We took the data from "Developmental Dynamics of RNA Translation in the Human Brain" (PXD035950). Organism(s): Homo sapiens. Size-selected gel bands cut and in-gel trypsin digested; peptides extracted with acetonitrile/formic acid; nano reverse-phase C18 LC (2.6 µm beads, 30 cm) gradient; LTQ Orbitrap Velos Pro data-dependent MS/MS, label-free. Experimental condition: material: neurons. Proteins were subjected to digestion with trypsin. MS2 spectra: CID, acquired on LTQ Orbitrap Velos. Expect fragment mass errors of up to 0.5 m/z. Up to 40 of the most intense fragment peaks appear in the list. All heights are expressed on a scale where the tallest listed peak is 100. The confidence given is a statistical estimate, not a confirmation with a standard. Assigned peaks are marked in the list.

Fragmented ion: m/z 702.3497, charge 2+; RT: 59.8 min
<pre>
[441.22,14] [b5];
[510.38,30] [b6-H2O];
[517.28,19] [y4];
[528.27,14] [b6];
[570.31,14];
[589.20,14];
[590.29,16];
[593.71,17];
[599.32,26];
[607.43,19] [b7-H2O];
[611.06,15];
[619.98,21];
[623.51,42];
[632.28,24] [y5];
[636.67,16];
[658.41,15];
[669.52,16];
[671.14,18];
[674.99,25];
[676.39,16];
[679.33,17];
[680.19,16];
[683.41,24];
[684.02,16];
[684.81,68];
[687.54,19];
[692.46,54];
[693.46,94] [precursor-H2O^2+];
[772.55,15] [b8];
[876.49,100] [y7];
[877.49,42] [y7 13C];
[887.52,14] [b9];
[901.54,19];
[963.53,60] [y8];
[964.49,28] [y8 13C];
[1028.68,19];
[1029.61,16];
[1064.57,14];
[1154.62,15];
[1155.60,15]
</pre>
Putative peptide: LGAAQSPFN(deam)DLNR 65%; alternatively other 35%